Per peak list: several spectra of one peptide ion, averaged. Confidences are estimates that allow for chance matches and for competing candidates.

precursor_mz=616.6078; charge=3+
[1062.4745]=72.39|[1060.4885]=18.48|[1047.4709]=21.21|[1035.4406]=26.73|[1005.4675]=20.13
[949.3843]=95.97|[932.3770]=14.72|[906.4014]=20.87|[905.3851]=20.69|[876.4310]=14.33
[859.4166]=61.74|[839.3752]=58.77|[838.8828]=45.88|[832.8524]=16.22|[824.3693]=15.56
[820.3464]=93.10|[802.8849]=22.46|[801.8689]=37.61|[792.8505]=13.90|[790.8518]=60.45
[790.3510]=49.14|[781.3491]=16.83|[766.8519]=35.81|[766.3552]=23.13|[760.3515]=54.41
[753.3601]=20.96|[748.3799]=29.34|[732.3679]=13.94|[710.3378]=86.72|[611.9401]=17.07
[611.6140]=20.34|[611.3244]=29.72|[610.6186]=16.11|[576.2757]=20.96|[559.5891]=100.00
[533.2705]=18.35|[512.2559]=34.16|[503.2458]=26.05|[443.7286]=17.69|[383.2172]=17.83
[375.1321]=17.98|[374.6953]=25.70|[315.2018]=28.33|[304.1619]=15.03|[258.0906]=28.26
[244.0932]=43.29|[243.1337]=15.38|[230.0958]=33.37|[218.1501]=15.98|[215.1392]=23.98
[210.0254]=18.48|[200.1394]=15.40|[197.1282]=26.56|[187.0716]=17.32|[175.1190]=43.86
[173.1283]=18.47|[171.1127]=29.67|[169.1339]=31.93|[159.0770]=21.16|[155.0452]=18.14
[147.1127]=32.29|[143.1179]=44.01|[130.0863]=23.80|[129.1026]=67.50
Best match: GNPC(cam)GELDEQHVEHAR 99%
Formula: C74H114N26O28S
Monoisotopic mass: 1846.8017 Da
Matched intensity: 37%
Backbone bonds with an ion: 10 of 15
Source protein: RNA chaperone ProQ (proQ, P45577)
Species: Escherichia coli
Marked peaks:
| m/z | ion |
|---|---|
| 175.1190 | y1 +R |
| 383.2172 | y3 +HA |
| 512.2559 | y4 +E |
| 611.3244 | y5 +V |
| 748.3799 | y6 +H |
| 374.6953 | y6++ |
| 876.4310 | y7 +Q |
| 1005.4675 | y8 +E |
| 503.2458 | y8++ |
| 710.3378 | y12++ |
| 790.3510 | y13++ +C(cam) |
| 838.8828 | y14++ +P |
| 559.5891 | y14+++ |
| 859.4166 | y7-NH3 |
| 781.3491 | y13-H2O++ |
| 155.0452 | b2-NH3 |
| 610.6186 | precursor-H2O+++ |
| 790.8518 | y13++ isotope |
| 839.3752 | y14++ isotope |

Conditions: The analysed material came from Escherichia coli. The experiment used HCD for fragmentation.